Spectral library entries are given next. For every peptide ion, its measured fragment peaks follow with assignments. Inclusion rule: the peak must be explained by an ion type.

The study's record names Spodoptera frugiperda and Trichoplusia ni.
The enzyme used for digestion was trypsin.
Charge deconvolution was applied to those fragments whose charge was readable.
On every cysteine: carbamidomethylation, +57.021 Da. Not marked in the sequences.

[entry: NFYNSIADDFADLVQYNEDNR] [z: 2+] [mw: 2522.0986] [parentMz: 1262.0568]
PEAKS
(136.075 14%) = imm. Y
(175.119 4%) = y1
(202.083 3%) = int NS
(234.123 30%) = a2
(262.119 25%) = b2
(272.136 3%) = y2-NH3
(278.115 6%) = int YN
(289.162 37%) = y2
(404.191 10%) = y3
(425.183 25%) = b3
(522.200 4%) = b4-NH3
(533.233 5%) = y4
(626.260 12%) = b5
(647.274 24%) = y5
(721.333 4%) = b6-H2O
(793.350 4%) = b7-NH3
(810.338 32%) = y6
(921.375 7%) = y7-NH3
(938.399 63%) = y7
(1037.463 35%) = y8
(1150.547 54%) = y9
(1265.568 37%) = y10
(1336.617 34%) = y11
(1483.699 19%) = y12
(1598.696 20%) = y13
(1713.726 53%) = y14
(1767.769 6%) = y15-NH3
(1784.768 100%) = y15
(1897.850 11%) = y16
(1984.883 13%) = y17
$$$$
Confidence in the match: 99%

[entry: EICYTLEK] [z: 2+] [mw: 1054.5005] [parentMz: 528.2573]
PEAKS
(129.102 9%) = y1-H2O
(130.086 10%) = y1-NH3
(133.043 37%) = imm. C(cam)
(136.076 8%) = imm. Y
(147.113 16%) = y1
(215.139 65%) = a2
(225.124 11%) = b2-H2O
(243.134 8%) = b2
(258.144 13%) = y2-H2O
(276.156 17%) = y2
(296.107 9%) = int CY-CO
(324.103 3%) = int CY
(385.155 28%) = b3-H2O
(389.243 14%) = y3
(407.139 13%) = int CYT-H2O
(425.149 12%) = int CYT
(490.289 51%) = y4
(538.232 3%) = int ICYT
(635.337 3%) = y5-H2O
(653.351 56%) = y5
(813.384 100%) = y6
$$$$
Confidence in the match: 99%

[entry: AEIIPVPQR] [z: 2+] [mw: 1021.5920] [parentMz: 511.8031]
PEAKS
(169.134 1%) = int PV-CO
(173.092 4%) = a2
(175.119 2%) = y1
(197.129 2%) = int PV
(199.181 3%) = int II-CO
(201.087 23%) = b2
(227.176 1%) = int II
(286.177 3%) = a3
(314.171 24%) = b3
(383.204 5%) = y3-NH3
(399.262 1%) = a4
(400.230 8%) = y3
(427.254 2%) = b4
(499.297 1%) = y4
(596.352 100%) = y5
(709.437 13%) = y6
(822.521 8%) = y7
$$$$
Confidence in the match: 99%

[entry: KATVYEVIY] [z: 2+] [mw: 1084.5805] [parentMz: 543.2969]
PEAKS
(136.076 45%) = imm. Y
(182.081 55%) = y1
(185.165 17%) = int VI-CO
(213.160 9%) = int VI
(295.165 14%) = y2
(392.183 5%) = int VYE
(400.254 5%) = b4
(563.317 5%) = b5
(674.354 4%) = b6-H2O
(692.362 59%) = b6
(763.436 19%) = a7
(791.429 100%) = b7
(876.522 5%) = a8
(904.516 22%) = b8
$$$$
Confidence in the match: 99%

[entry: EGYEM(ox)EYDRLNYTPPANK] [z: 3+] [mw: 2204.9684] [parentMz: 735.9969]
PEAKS
(129.103 17%) = y1-H2O
(130.087 4%) = y1-NH3
(136.076 68%) = imm. Y
(147.113 4%) = y1
(169.061 5%) = b2-H2O
(261.155 5%) = y2
(263.653 5%) = y5++
(332.124 4%) = b3-H2O
(380.194 5%) = int PPAN
(429.246 18%) = y4
(509.277 8%) = y9++
(526.299 100%) = y5
(587.312 5%) = y10++
(627.349 7%) = y6
(726.370 9%) = y12++
(864.398 12%) = y14++
(1580.763 26%) = y13
$$$$
Confidence in the match: 99%